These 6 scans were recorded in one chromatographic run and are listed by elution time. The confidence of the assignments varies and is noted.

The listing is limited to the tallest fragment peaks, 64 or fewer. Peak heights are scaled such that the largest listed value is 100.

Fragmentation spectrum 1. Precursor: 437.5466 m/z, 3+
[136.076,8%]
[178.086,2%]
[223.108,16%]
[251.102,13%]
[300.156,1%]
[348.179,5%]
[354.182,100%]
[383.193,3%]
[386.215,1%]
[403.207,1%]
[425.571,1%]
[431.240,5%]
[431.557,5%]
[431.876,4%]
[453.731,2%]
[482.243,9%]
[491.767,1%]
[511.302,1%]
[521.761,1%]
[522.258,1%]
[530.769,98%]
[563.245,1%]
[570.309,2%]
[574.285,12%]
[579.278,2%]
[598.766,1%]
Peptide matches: {"YSPGTAGRVC(cam)SR": "highly likely"}
Mods: carbamidomethylation on C10 | Neutral mass: 1309.618 Da
Fragment annotation:
mz,ion
354.18,y10³⁺
530.77,y10²⁺
223.11,a2
251.10,b2
574.29,y11²⁺
482.24,y9²⁺
136.08,imm. Y
383.19,y11³⁺
453.73,y8²⁺
386.22,internal TAGR
522.26,y10-NH3²⁺
521.76,y10-H2O²⁺
403.21,y7²⁺

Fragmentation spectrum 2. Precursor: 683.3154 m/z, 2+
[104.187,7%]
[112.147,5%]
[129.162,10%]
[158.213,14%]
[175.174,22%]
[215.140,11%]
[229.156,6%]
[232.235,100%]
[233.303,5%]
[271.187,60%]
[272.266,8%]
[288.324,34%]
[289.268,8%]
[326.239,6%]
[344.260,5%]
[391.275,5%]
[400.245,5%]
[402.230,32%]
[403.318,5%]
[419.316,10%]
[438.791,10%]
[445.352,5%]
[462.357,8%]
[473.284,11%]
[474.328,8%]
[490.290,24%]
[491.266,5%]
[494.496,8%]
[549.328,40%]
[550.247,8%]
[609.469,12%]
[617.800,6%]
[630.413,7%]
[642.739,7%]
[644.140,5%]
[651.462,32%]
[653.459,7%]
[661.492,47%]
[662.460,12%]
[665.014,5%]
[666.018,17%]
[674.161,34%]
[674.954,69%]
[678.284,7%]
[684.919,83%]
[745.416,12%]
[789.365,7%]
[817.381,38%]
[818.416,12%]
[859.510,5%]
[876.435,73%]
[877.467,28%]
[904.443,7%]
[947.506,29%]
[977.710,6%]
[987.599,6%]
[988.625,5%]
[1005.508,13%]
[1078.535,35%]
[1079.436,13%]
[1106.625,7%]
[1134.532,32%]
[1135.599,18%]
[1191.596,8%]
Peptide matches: {"MRMAPTESTEGR": "about even"}
Neutral mass: 1364.616 Da
Fragment annotation:
mz,ion
817.38,b7
617.80,y11²⁺

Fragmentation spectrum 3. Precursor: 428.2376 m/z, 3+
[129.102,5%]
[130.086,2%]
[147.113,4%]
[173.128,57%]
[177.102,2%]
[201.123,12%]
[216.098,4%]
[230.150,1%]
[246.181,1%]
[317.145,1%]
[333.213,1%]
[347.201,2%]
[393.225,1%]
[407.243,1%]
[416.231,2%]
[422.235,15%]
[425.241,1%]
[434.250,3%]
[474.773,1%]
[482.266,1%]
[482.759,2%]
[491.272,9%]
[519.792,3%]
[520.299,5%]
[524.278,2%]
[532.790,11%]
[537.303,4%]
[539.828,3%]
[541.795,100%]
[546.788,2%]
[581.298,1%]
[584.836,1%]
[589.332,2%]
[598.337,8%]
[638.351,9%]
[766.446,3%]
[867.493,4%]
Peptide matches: {"SLTNTKTGFSVK": "almost certain"}
Mods: none | Neutral mass: 1281.691 Da
Fragment annotation:
mz,ion
541.80,y10²⁺
173.13,a2
422.24,parent-H2O³⁺
201.12,b2
532.79,y10-H2O²⁺
491.27,y9²⁺
638.35,y6
598.34,y11²⁺
129.10,y1-H2O
216.10,internal TN
147.11,y1
867.49,y8
537.30,y5
434.25,y8²⁺
766.45,y7
482.76,y9-NH3²⁺
589.33,y11-H2O²⁺
130.09,y1-NH3
317.15,internal TNT
230.15,internal TK
333.21,y3
482.27,y9-H2O²⁺
425.24,y8-H2O²⁺
246.18,y2

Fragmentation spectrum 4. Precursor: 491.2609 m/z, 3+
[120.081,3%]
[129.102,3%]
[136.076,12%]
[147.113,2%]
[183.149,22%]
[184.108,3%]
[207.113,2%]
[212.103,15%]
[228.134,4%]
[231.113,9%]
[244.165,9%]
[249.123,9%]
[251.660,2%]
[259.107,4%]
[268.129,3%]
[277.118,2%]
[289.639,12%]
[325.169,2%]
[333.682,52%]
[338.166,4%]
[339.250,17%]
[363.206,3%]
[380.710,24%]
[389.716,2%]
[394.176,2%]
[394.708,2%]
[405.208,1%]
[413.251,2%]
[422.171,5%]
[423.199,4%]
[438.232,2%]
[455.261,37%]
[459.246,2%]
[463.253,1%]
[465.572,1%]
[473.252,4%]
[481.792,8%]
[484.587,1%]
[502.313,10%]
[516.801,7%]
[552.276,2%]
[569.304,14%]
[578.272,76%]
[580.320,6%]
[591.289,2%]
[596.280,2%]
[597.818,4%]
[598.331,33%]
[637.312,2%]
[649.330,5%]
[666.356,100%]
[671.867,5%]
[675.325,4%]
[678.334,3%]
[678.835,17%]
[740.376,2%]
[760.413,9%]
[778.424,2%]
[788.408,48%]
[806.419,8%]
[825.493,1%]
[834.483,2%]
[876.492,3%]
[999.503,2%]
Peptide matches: {"EFYRPIPNPNPK": "almost certain"}
Mods: none | Neutral mass: 1470.761 Da
Fragment annotation:
mz,ion
666.36,y6
578.27,b4-H2O
333.68,y6²⁺
788.41,b6-H2O
455.26,y4
598.33,y10²⁺
212.10,internal PN
569.30,y5
136.08,imm. Y
289.64,b4-H2O²⁺
249.12,a2
244.17,y2
806.42,b6
516.80,y9²⁺
649.33,y6-NH3
671.87,y11²⁺
422.17,b3-H2O
228.13,y4²⁺
259.11,b2-H2O
338.17,b5-H2O²⁺
423.20,internal PNPN
675.33,b5-H2O
129.10,y1-H2O
120.08,imm. F
184.11,internal PN-CO
876.49,y8
552.28,y5-NH3
277.12,b2
438.23,y4-NH3
778.42,a6
999.50,b8-H2O
394.71,b6-H2O²⁺
147.11,y1
596.28,b4
325.17,y6-NH3²⁺

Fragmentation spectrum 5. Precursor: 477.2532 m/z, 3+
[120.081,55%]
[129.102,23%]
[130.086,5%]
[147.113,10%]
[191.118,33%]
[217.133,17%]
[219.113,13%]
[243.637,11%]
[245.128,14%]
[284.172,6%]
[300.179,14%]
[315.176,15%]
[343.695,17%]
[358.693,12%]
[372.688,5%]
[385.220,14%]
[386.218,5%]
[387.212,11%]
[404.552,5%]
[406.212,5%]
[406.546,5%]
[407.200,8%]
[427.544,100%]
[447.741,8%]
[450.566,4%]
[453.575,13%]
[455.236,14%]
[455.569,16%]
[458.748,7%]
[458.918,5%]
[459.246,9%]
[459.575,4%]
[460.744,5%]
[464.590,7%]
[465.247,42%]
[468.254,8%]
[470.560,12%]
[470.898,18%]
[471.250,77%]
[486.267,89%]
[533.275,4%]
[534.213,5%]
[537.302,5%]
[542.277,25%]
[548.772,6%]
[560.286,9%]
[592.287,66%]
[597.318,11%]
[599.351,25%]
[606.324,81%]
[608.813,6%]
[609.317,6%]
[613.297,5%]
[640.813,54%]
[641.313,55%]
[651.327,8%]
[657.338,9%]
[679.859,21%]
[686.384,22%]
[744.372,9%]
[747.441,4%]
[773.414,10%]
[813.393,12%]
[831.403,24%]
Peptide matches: {"AFKYFSSLTTHK": "almost certain"}
Mods: none | Neutral mass: 1428.738 Da
Fragment annotation:
mz,ion
486.27,y4
606.32,y10²⁺
471.25,parent-H2O³⁺
120.08,imm. F
191.12,a2
542.28,y9²⁺
599.35,y5
831.40,b7
129.10,y1-H2O
686.38,y6
679.86,y11²⁺
343.70,y6²⁺
300.18,y5²⁺
385.22,y3
453.58,y11³⁺
219.11,b2
813.39,b7-H2O
387.21,y7²⁺
597.32,y10-H2O²⁺
243.64,y4²⁺
773.41,y7
147.11,y1
744.37,b6
657.34,b5
468.25,y4-H2O
407.20,b7-H2O²⁺
284.17,y2
404.55,y10³⁺
460.74,y8²⁺
130.09,y1-NH3
372.69,b6²⁺
533.28,y9-H2O²⁺

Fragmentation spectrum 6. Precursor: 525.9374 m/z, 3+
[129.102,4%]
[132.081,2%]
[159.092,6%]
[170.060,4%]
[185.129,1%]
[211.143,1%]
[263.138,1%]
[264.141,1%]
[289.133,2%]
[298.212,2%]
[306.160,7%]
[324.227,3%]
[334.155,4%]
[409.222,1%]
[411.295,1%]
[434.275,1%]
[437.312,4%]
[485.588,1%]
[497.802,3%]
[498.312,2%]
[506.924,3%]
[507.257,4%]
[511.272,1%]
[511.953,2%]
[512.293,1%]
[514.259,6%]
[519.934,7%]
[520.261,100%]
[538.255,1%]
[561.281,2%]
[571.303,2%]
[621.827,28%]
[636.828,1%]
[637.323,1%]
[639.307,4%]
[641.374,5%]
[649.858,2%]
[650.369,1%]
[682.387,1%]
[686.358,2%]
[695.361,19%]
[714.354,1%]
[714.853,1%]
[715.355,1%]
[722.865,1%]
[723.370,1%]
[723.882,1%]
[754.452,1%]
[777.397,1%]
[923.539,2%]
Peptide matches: {"WFTNFLKTEAYR": "almost certain"}
Mods: none | Neutral mass: 1574.790 Da
Fragment annotation:
mz,ion
520.26,parent-NH3³⁺
621.83,y10²⁺
695.36,y11²⁺
519.93,parent-H2O³⁺
306.16,a2
159.09,imm. W
334.16,b2
639.31,y5
571.30,y9²⁺
686.36,y11-H2O²⁺
409.22,y3

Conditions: Fragment ions were generated by HCD. Material: synthetic peptides.